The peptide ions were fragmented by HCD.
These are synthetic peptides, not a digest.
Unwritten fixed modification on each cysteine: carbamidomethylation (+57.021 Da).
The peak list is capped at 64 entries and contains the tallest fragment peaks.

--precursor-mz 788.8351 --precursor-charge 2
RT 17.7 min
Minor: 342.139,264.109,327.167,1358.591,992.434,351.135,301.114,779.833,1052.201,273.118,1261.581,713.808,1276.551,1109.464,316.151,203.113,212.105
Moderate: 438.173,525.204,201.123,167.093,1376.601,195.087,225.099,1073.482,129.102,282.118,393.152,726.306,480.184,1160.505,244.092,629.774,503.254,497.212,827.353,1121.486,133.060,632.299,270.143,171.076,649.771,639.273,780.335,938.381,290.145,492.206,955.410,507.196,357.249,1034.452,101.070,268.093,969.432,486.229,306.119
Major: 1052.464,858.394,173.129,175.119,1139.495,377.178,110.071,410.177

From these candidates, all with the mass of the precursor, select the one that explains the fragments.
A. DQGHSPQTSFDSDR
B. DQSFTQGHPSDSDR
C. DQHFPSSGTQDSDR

Choice A (DQGHSPQTSFDSDR). Count of matched b and y ions: 15 for A, 5 for B and 5 for C.

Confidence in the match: very strong
Assigned peaks: {"101.070": "immonium Q", "110.071": "immonium H", "167.093": "int GH-28", "175.119": "y1", "195.087": "int GH", "225.099": "int HS", "244.092": "b2", "264.109": "int GHS-18", "273.118": "a3", "282.118": "int GHS", "290.145": "y2", "301.114": "b3", "327.167": "int PQT", "377.178": "y3", "410.177": "a4", "438.173": "b4", "492.206": "y4", "497.212": "a5", "507.196": "b5-18", "525.204": "b5", "629.774": "y11-18(2+)", "639.273": "y5", "726.306": "y6", "779.833": "p-18(2+)", "780.335": "p-18(2+) iso1", "827.353": "y7", "955.410": "y8", "1034.452": "y9-18", "1052.464": "y9", "1121.486": "y10-18", "1139.495": "y10", "1276.551": "y11"}